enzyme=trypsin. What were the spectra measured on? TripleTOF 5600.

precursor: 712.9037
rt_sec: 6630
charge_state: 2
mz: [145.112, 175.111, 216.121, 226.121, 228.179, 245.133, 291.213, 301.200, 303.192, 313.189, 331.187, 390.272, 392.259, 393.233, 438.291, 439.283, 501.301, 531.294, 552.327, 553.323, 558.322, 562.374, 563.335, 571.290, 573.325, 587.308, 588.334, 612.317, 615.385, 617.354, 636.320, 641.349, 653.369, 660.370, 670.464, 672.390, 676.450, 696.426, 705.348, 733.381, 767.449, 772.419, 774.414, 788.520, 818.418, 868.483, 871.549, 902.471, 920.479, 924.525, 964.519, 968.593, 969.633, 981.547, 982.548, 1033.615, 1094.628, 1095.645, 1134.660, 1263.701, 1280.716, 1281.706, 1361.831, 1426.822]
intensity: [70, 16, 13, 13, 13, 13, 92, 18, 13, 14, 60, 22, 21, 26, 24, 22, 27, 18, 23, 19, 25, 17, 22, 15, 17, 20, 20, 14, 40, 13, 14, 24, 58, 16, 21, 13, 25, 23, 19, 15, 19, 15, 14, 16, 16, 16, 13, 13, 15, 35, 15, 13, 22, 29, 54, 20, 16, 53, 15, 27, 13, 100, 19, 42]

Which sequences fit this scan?
(+144.10)-WLGGTLTNFK(+144.10) [99%]

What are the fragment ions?
| m/z | ion |
|---|---|
| 291.21 | y1 |
| 303.19 | a1 |
| 331.19 | b1 |
| 438.29 | y2 |
| 501.30 | b3 |
| 552.33 | y3 |
| 558.32 | b4 |
| 641.35 | b5-H2O |
| 653.37 | y4 |
| 924.53 | y7 |
| 964.52 | y8-NH3 |
| 981.55 | y8 |
| 1094.63 | y9 |

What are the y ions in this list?
y1, y2, y3, y4, y7, y8 and y9.